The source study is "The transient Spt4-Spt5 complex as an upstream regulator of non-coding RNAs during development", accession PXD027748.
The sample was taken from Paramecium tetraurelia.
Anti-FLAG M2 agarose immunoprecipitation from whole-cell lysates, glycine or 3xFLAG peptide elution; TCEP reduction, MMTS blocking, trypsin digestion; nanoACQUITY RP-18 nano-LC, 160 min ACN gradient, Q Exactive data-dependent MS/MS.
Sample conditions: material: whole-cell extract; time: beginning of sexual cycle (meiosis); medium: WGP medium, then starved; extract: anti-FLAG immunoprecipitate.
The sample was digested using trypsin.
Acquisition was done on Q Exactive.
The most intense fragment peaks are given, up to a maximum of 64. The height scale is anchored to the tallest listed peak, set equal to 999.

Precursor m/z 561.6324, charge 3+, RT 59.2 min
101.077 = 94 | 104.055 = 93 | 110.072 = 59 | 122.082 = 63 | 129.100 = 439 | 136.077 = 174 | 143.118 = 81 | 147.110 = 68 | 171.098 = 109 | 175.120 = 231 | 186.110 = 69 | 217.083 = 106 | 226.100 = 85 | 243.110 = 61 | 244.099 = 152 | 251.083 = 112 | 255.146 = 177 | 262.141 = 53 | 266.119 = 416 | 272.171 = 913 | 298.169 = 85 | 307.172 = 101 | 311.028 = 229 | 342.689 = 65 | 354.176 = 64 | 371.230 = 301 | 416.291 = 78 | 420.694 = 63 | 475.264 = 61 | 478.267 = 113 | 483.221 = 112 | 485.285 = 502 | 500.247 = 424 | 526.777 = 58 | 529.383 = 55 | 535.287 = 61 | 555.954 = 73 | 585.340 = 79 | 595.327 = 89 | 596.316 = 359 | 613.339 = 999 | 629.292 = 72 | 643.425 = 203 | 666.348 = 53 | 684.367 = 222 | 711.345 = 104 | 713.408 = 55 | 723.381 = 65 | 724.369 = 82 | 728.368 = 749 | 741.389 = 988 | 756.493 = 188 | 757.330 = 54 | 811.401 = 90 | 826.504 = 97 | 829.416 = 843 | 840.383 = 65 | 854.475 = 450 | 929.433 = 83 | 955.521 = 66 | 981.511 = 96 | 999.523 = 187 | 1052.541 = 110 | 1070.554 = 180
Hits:
1) KGANEIAGLTDQNVPR: 0.99
Precursor mass error: +0.4 ppm | Explained intensity: 70% | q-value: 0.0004
Peak assignments: y1 (175.120), int TD (217.083), int QN (243.110), y2-17 (255.146), y2 (272.171), b6-18^2+ (298.169), b6^2+ (307.172), b7^2+ (342.689), b4-17 (354.176), b10^2+ (478.267), b5-17 (483.221), y4 (485.285), b5 (500.247), b11-18^2+ (526.777), precursor-17^3+ (555.954), a6 (585.340), b6-18 (595.327), y5-17 (596.316), b6 (613.339), b7-18 (666.348), b7 (684.367), y6-17 (711.345), b8-18 (723.381), b8-17 (724.369), y6 (728.368), b8 (741.389), y7-18 (811.401), y7 (829.416), b9 (854.475), b10 (955.521), y9-18 (981.511), y9 (999.523), b11-18 (1052.541), b11 (1070.554)